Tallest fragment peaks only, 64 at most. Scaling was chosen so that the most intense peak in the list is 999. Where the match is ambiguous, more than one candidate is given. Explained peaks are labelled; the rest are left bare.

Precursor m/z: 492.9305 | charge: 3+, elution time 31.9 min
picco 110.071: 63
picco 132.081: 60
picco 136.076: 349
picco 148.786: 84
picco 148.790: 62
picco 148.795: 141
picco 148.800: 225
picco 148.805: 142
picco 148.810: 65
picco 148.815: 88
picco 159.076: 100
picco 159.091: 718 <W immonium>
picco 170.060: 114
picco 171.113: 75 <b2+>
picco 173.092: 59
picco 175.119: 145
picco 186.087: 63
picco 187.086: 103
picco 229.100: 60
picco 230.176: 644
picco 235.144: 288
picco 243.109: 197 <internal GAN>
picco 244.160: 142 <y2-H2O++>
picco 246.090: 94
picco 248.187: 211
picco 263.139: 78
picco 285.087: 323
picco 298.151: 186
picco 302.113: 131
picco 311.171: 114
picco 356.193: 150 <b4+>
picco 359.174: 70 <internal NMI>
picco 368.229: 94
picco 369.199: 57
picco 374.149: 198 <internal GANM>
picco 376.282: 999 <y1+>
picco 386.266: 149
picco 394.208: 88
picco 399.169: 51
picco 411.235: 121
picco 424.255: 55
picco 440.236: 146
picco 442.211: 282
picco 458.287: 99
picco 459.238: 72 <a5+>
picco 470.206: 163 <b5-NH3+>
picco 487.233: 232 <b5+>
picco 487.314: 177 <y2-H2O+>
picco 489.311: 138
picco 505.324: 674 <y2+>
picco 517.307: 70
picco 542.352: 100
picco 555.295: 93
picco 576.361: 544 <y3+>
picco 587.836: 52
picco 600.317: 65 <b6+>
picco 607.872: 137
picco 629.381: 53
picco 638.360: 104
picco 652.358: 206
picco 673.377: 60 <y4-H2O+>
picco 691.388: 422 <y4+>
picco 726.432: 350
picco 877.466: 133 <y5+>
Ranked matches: {"IGANMIWDAEK(tmt)": "99%"}
Modified residues: a TMT 6/10/11-plex tag on K11; Molecular formula: C63[13C]4H106N15[15N]O19S; Precursor mass error: +3.5 ppm; Matched intensity: 44%; Order taken from the database: I1-G2, A3-N4

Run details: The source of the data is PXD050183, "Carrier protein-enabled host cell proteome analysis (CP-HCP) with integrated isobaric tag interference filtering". The specimen is from Escherichia coli. Experimental condition: strain: DH5-alpha; material: cell lysate digest; medium: LB broth. The proteins were cleaved with trypsin. Tandem mass spectra were obtained on Orbitrap Fusion by means of HCD fragmentation.